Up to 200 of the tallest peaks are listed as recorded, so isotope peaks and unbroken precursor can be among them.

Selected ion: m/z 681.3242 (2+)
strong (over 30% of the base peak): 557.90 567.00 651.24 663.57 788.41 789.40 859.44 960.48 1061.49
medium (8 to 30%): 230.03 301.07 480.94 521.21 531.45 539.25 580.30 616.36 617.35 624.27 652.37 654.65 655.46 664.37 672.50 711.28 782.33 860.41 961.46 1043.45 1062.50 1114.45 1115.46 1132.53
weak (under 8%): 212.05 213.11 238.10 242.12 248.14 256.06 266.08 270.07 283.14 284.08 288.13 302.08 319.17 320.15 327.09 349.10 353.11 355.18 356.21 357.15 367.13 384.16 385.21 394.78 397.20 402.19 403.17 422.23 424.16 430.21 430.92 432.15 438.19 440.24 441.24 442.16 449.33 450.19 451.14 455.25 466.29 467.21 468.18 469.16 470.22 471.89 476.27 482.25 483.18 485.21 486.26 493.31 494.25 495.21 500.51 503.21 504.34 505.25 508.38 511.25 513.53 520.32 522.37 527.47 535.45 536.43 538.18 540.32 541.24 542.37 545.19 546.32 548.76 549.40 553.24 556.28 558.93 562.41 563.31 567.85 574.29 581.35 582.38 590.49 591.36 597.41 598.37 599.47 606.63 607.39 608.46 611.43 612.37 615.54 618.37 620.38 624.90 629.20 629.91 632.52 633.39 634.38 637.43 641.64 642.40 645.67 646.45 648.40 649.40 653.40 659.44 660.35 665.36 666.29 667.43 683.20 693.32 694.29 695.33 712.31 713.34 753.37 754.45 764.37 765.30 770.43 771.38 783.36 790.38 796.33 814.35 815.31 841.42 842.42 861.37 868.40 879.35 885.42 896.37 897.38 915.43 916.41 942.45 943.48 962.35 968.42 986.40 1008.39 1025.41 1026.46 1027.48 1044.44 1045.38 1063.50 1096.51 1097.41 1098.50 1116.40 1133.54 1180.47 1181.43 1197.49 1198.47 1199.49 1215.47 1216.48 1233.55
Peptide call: NDATTAHANFATK (prob. 99%)
Mods: none | Theoretical neutral mass: 1360.6371 Da | Precursor error: -2.4 ppm | Bond coverage: 12 of 12 | Residues the ladder does not order: none
Peaks accounted for: 567.00: y11^2; 788.41: y7; 960.48: y9; 651.24: y6; 859.44: y8; 557.90: b11^2 or y11-H2O^2; 1061.49: y10; 789.40: y7 13C; 531.45: y10^2; 961.46: y9 13C; 860.41: y8 13C; 580.30: y5; 1114.45: b11; 1062.50: y10 13C; 301.07: b3; 624.27: y12^2; 652.37: y6 13C; 1043.45: b10; 230.03: b2; 711.28: b7; 1115.46: b11 13C; 782.33: b8; 672.50: prec-H2O^2; 480.94: y9^2; 1132.53: y11; 466.29: y4; 1215.47: b12; 485.21: b5-H2O; 896.37: b9; 770.43: y7-H2O; 556.28: b6-H2O; 1197.49: b12-H2O; 384.16: b4-H2O; 402.19: b4; 248.14: y2; 319.17: y3; 581.35: y5 13C; 1216.48: b12 13C; 942.45: y9-H2O; 633.39: y6-H2O; 1097.41: b11-NH3; 284.08: b3-NH3; 1133.54: y11 13C; 1026.46: b10-NH3; 712.31: b7 13C; 897.38: b9 13C; 213.11: b2-NH3; 283.14: b3-H2O; 1025.41: b10-H2O; 574.29: b6; 694.29: b7-NH3; 841.42: y8-H2O; 783.36: b8 13C; 693.32: b7-H2O; 1096.51: b11-H2O; 764.37: b8-H2O; 1098.50: b11-NH3 13C; 503.21: b5; 634.38: y6-H2O 13C; 1027.48: b10-NH3 13C; 403.17: b4 13C; 695.33: b7-NH3 13C

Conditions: The digestion used trypsin. The peptide ions were fragmented by CID; the mass spectrometer was LTQ Orbitrap Velos. Low-resolution MS/MS; allow 0.5 m/z on fragment masses.